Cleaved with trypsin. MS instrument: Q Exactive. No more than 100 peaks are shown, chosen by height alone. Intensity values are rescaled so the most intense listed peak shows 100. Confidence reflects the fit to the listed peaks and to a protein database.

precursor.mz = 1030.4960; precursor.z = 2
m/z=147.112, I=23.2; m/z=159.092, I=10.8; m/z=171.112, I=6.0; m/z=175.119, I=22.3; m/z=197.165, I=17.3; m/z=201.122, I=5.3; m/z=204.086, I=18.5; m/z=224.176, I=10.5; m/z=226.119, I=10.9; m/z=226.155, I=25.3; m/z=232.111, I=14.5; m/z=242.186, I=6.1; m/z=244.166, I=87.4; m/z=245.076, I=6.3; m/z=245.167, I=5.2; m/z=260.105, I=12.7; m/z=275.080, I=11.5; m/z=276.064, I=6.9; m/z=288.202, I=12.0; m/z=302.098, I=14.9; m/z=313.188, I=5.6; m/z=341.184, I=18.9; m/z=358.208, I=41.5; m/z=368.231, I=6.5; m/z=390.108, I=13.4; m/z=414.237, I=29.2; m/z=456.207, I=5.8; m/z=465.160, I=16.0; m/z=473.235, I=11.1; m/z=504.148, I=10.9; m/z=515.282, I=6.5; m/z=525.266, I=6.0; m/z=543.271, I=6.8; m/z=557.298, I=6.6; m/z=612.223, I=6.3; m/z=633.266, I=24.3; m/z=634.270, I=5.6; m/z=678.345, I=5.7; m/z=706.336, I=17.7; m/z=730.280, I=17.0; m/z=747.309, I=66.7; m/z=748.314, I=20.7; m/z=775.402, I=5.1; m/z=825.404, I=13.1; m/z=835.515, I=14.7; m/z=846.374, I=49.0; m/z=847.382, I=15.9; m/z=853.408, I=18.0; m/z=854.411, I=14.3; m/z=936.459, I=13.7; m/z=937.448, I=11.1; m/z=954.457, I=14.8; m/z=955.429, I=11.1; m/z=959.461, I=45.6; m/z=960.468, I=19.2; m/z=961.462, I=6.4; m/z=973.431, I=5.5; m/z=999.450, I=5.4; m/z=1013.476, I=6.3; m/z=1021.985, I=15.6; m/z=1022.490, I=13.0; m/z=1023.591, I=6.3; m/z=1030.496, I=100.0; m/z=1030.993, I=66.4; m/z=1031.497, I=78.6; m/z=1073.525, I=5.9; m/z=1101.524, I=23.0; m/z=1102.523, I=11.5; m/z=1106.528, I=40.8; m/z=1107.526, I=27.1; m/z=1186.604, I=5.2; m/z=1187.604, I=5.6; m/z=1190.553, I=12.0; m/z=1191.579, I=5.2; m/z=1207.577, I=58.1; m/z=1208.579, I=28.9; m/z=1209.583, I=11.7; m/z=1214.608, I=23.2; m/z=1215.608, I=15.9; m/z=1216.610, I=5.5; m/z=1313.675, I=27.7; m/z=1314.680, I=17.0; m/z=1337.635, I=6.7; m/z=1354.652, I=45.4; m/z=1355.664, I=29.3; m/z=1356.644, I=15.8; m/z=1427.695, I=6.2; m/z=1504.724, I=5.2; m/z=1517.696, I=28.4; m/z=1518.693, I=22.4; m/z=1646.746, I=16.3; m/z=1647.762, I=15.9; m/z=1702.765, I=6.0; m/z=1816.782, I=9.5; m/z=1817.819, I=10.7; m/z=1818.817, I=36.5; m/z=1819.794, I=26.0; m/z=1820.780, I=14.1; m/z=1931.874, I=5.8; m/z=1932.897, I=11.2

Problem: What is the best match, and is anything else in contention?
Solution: KIGDEYFTFLVNC(+57.02)DNPK [99%]

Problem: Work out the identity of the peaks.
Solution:
147.11: y1
171.11: internal-IG
224.18: b2-H2O
226.16: y2-H2O
242.19: b2
244.17: y2
245.08: internal-DE
245.17: y2 isotope
275.08: internal-NC(+57.02)
276.06: internal-C(+57.02)D
302.10: internal-GDE
341.18: y3-NH3
358.21: y3
390.11: internal-NC(+57.02)D
414.24: b4
456.21: y4-NH3
465.16: internal-GDEY
473.24: y4
504.15: internal-NC(+57.02)DN
525.27: b5-H2O
633.27: y5
634.27: y5 isotope
678.35: a6
706.34: b6
730.28: y6-NH3
747.31: y6
748.31: y6 isotope
846.37: y7
847.38: y7 isotope
853.41: b7
854.41: b7 isotope
954.46: b8
959.46: y8
960.47: y8 isotope
1021.99: precursor-NH3^2
1022.49: precursor-NH3^2 isotope
1030.50: precursor^2
1030.99: precursor^2 isotope
1031.50: precursor^2 2nd isotope
1073.53: a9
1101.52: b9
1102.52: b9 isotope
1106.53: y9
1107.53: y9 isotope
1190.55: y10-NH3
1207.58: y10
1208.58: y10 isotope
1209.58: y10 2nd isotope
1214.61: b10
1215.61: b10 isotope
1216.61: b10 2nd isotope
1313.68: b11
1314.68: b11 isotope
1354.65: y11
1355.66: y11 isotope
1517.70: y12
1518.69: y12 isotope
1646.75: y13
1647.76: y13 isotope
1702.77: b14
1931.87: y16

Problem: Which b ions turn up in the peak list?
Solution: b2, b4, b6, b7, b8, b9, b10, b11 and b14.

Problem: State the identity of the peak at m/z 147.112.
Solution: The peak at m/z 147.112 is assigned to y1, which represents the last residue (K), charge 1+.

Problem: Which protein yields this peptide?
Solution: T-complex protein 1 subunit gamma (DPMN_107594, A0A9D4K767), residues 354 to 370.